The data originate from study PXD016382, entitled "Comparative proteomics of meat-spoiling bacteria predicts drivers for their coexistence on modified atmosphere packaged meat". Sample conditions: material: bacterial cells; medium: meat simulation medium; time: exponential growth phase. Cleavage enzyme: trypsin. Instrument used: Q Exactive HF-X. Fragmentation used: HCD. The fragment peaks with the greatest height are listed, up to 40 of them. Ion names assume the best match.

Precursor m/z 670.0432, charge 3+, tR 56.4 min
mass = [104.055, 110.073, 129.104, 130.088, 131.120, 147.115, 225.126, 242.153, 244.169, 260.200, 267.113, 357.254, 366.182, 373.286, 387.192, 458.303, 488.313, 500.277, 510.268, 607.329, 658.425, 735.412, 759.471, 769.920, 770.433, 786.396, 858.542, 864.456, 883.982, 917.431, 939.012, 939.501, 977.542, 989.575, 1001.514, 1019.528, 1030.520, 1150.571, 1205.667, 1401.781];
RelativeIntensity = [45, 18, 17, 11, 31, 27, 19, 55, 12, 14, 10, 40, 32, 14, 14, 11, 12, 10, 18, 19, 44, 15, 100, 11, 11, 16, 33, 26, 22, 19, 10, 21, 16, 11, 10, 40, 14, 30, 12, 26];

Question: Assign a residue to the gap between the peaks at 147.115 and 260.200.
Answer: Here the gap is 113.085, a match for leucine or isoleucine (L/I) with its residue mass of 113.084.

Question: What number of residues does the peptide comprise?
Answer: The peptide is 18 residues long.

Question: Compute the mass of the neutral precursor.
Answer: Multiplying (m/z − 1.00728) by 3 gives a neutral mass of 2007.108 Da.

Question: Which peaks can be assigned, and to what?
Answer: y1 = 147.115, y2 = 260.200, y3 = 373.286, y4 = 488.313, y6 = 658.425, y7 = 759.471, y8 = 858.542, y9 = 989.575, y11 = 1205.667, y13 = 1401.781, y14++ = 769.920, y16++ = 883.982, b2 = 242.153, b5 = 607.329, b9 = 1019.528, b9++ = 510.268, b10 = 1150.571, y1-H2O = 129.104, y1-NH3 = 130.088, y17-H2O++ = 939.012, y17-NH3++ = 939.501, b2-NH3 = 225.126, b9-H2O = 1001.514, int(EH) = 267.113, int(VEH) = 366.182, int(TGLD) = 387.192, imm M = 104.055, imm H = 110.073

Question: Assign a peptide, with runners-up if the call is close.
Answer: IQVEHPVSEMVTGLDLIK
Estimated confidence: almost certain
Alternative assignments: none found